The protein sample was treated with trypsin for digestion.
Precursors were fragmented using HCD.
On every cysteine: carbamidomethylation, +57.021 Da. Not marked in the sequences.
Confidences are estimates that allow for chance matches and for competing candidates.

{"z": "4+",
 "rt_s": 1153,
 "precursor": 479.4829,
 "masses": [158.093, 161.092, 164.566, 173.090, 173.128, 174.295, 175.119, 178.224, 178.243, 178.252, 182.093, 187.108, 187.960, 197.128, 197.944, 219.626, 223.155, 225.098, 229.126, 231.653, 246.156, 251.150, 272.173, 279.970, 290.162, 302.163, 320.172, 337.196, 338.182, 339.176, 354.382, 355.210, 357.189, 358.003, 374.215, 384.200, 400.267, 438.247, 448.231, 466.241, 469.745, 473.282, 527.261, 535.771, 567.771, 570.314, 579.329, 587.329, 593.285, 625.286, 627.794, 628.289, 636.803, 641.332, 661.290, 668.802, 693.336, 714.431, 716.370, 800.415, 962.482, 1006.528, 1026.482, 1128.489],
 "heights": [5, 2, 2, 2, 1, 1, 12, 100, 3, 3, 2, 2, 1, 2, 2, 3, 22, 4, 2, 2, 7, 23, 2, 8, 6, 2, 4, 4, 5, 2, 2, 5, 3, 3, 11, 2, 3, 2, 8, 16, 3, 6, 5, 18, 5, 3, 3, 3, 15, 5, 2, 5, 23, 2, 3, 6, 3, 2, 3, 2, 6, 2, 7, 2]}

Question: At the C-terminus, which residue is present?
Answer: Arginine (R).

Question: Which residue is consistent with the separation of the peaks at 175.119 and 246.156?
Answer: The difference is 71.037, which corresponds to alanine (A), residue mass 71.037.

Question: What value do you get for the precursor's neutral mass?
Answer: First m/z − 1.00728, then × 4: 1913.902 Da.

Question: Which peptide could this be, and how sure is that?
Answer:
- HISQLSDDRM[+15.9949]ENVQAR (0.99)

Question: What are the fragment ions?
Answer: 175.119 = y1, 246.156 = y2, 374.215 = y3, 473.282 = y4, 587.329 = y5, 716.370 = y6, 567.771 = y9^2, 625.286 = y10^2, 668.802 = y11^2, 593.285 = y15^3, 251.150 = b2, 338.182 = b3, 466.241 = b4, 579.329 = b5, 290.162 = b5^2, 158.093 = y1-NH3, 229.126 = y2-NH3, 357.189 = y3-NH3, 535.771 = y9-CH4SO^2, 636.803 = y11-CH4SO^2, 320.172 = b3-H2O, 448.231 = b4-H2O, 223.155 = a2, 438.247 = a4

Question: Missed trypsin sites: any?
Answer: Yes, 1: after R9.

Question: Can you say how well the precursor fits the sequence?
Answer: Theory gives m/z 479.4826; the error is then +0.6 ppm.